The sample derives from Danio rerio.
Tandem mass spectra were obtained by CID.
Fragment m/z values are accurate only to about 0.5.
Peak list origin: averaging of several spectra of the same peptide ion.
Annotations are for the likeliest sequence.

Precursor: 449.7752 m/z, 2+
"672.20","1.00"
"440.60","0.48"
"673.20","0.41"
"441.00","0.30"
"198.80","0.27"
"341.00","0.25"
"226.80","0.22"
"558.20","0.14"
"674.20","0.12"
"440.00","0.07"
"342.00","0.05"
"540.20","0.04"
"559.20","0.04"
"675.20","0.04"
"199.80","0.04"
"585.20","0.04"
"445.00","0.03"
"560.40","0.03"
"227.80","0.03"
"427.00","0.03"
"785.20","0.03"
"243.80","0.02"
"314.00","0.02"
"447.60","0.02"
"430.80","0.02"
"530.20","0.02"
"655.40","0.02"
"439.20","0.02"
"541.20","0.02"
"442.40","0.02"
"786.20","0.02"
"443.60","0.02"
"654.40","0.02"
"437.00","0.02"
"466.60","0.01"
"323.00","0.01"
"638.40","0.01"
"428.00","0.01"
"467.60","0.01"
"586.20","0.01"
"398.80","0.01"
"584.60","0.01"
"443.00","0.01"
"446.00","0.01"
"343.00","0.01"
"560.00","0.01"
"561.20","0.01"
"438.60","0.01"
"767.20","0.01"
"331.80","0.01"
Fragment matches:
* 243.80 = y2
* 341.00 = y3
* 585.20 = y5
* 672.20 = y6
* 785.20 = y7
* 314.00 = b3
* 445.00 = b4
* 558.20 = b5
* 427.00 = b4-H2O
* 540.20 = b5-H2O
* 198.80 = a2
* 226.80 = b2 or y2-NH3
* 440.60 = p-H2O++
* 446.00 = b4 13C
* 541.20 = b5-H2O 13C
* 559.20 = b5 13C
* 586.20 = y5 13C
* 673.20 = y6 13C
* 786.20 = y7 13C
Peptide: IISMLPPK
P(correct): 99%
Runners-up: none
Modifications: none
Chemical formula: C42H75N9O10S
Calculated monoisotopic mass: 897.5358 Da
Share of listed intensity explained: 75%
Bonds covered: 6 of 7
Order taken from the database: P7-K8